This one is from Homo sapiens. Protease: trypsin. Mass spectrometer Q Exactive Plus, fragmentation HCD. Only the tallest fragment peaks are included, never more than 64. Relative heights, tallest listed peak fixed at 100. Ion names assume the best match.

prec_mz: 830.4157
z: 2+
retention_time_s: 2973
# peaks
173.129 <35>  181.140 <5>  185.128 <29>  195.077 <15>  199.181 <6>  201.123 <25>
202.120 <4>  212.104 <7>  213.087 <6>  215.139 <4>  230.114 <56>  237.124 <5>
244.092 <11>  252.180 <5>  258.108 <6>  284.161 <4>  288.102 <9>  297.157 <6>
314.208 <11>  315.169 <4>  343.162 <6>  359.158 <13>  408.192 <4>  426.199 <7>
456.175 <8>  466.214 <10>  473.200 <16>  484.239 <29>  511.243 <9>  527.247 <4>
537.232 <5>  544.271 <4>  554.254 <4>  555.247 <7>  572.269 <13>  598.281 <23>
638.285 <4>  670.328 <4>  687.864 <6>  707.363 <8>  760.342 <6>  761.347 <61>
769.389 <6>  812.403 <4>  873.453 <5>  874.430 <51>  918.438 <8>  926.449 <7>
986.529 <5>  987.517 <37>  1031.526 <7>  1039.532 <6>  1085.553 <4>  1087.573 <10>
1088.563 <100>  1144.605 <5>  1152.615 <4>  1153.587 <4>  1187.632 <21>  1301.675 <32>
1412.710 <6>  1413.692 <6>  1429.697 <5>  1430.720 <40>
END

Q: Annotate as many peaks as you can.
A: 185.128 y1, 484.239 y4, 598.281 y5, 761.347 y6, 874.430 y7, 987.517 y8, 1088.563 y9, 1187.632 y10, 1301.675 y11, 1430.720 y12, 230.114 b2, 359.158 b3, 473.200 b4, 572.269 b5, 1412.710 y12-H2O, 1413.692 y12-NH3, 212.104 b2-H2O, 213.087 b2-NH3, 456.175 b4-NH3, 554.254 b5-H2O, 555.247 b5-NH3, 202.120 a2, 544.271 a5, 173.129 VT-CO internal, 201.123 VT internal, 215.139 TL internal, 244.092 EN internal, 258.108 QE internal, 297.157 NVT-H2O internal, 314.208 VTL internal, 315.169 NVT internal, 343.162 ENV internal

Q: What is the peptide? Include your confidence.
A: TQENVTLIYNPSDR(+10) [99%]

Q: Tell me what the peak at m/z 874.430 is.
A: m/z 874.430 is due to y7, that is, the last 7 residues (IYNPSDR), charge 1+.

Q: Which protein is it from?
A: Centrosomal protein of 192 kDa (CEP192, Q8TEP8), residues 1957 to 1970.

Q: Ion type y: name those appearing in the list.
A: y1, y4, y5, y6, y7, y8, y9, y10, y11 and y12.

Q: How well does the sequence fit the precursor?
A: Expected m/z 830.4142; deviation +1.8 ppm.